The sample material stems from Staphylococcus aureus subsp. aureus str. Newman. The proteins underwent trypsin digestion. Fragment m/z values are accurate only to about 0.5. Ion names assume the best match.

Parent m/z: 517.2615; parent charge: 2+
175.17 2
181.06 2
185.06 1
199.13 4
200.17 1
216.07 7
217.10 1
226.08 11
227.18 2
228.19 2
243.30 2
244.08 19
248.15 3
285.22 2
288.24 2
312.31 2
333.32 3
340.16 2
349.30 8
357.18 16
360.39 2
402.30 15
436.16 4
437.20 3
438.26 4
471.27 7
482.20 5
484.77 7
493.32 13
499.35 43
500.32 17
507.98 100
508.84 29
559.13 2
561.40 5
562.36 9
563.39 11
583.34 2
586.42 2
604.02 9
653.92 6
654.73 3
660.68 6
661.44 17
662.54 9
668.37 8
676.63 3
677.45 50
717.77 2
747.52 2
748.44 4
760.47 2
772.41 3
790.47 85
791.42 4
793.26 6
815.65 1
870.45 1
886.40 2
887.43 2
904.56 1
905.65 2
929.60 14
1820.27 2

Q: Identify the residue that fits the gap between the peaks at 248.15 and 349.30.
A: Difference 101.15, in line with threonine (T) (residue mass 101.05).

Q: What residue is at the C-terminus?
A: Lysine (K).

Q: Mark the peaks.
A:
y2 +TK 248.15
y3 +T 349.30
y5 +DV 563.39
y6 +N 677.45
y7 +L 790.47
b2 +NE 244.08
b3 +L 357.18
b4 +N 471.27
b5 +D 586.42
b8 +VTT 887.43
y7-H2O 772.41
b2-H2O 226.08
b3-NH3 340.16
b6-NH3 668.37
b8-NH3 870.45
a2 216.07
p-H2O++ 507.98
y7 M+1 791.42

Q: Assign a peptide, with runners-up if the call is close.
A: NELNDVTTK (confident, 99%)

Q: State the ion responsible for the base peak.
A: The ion at m/z 507.98 is p-H2O++, corresponding to the whole peptide after loss of water.

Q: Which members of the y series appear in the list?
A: y2, y3, y5, y6 and y7.

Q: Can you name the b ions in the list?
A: b2, b3, b4, b5 and b8.

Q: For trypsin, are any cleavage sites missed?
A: It has none.